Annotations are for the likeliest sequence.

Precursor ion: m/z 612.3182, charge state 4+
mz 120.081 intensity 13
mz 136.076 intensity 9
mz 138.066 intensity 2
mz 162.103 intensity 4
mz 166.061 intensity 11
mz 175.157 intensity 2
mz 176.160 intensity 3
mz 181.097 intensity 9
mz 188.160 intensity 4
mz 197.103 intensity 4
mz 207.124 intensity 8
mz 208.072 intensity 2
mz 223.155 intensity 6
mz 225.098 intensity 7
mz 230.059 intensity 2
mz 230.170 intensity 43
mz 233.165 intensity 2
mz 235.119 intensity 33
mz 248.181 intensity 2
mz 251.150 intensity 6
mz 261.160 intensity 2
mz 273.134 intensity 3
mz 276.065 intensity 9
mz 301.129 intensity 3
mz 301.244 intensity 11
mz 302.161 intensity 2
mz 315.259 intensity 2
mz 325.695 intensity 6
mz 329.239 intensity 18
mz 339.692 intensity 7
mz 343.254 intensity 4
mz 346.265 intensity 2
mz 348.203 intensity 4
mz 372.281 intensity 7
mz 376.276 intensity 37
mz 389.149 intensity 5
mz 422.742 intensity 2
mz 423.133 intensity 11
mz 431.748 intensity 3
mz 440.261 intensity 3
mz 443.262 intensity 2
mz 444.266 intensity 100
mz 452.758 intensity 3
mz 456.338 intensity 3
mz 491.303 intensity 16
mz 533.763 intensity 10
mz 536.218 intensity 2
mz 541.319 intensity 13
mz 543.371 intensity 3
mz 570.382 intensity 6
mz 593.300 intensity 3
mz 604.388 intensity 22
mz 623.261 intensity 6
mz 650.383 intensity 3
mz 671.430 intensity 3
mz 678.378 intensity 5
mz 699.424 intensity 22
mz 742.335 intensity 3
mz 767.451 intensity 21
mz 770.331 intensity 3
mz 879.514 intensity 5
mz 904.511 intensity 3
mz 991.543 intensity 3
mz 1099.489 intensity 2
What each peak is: 444.266: b2, 230.170: tag ion, 376.276: y1, 235.119: internal PH, 604.388: y3, 767.451: y4, 329.239: b1, 491.303: y2, 120.081: imm. F, 541.319: b3, 301.244: a1, 423.133: internal C[+57.0215]DF, 533.763: b7^2+, 276.065: internal C[+57.0215]D, 136.076: imm. Y, 207.124: internal PH-CO, 225.098: internal SH, 339.692: b4^2+, 623.261: internal PHLC[+57.0215]D, 251.150: internal HL, 223.155: internal HL-CO, 389.149: internal LC[+57.0215]D, 678.378: b4, 197.103: internal SH-CO, 348.203: internal PHL, 452.758: y5^2+, 770.331: internal PHLC[+57.0215]DF, 273.134: internal HY-CO, 991.543: y6, 301.129: internal HY, 650.383: a4, 904.511: y5, 536.218: internal LC[+57.0215]DF, 233.165: internal FL-CO, 261.160: internal FL
Candidates, best first:
- [+229.1629]-VDPHLC[+57.0215]DFLESHYLDK[+229.1629] - very high
Chemical formula: C105[13C]8H170N24[15N]2O32S | Calculated monoisotopic mass: 2445.2404 Da | Backbone bonds with an ion: 11 of 15 | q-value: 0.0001 | Protein: Ferritin (Q3THE6) | Residues: 122-137 | Order taken from the database: L5-D7, F8-E10

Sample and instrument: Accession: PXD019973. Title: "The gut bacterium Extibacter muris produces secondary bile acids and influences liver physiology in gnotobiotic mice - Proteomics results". The sample was obtained from Mus musculus. Recorded for this sample: material: liver. For digestion, trypsin was used. Data acquired on Q Exactive HF.